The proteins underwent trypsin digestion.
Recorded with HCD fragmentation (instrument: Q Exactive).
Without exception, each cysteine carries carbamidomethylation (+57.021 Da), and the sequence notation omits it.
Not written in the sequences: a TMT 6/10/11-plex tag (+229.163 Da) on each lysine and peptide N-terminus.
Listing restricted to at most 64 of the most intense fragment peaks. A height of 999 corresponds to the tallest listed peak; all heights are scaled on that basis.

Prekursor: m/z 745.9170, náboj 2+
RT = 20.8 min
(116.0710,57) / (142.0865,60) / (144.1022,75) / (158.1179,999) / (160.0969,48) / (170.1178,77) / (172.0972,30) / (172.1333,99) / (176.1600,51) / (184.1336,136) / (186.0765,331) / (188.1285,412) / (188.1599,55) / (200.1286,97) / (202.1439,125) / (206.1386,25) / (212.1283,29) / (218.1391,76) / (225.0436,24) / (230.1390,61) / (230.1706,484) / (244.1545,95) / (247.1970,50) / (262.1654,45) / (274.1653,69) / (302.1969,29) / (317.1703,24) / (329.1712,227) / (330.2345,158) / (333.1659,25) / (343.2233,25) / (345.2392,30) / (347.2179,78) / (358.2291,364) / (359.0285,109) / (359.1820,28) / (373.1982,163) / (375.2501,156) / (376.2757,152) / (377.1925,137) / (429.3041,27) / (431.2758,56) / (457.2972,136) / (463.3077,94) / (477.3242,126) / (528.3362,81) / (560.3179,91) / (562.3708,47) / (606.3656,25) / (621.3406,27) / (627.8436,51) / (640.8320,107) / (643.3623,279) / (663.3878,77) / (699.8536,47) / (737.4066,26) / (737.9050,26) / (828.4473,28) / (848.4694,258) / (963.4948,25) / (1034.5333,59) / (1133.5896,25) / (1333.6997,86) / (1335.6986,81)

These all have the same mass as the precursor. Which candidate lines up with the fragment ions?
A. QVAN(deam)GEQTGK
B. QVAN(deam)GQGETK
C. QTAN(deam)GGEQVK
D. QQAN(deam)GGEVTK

B, which is QVAN(deam)GQGETK.

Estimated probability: 99%
Marked peaks:
230.1706  intact tag
330.2345  a1
358.2291  b1
376.2757  y1
429.3041  a2
457.2972  b2
477.3242  y2
528.3362  b3
606.3656  y3
643.3623  b4
663.3878  y4
737.4066  prec-NH3++
737.9050  prec-NH3++ M+1
828.4473  b6
848.4694  y6
963.4948  y7
1034.5333  y8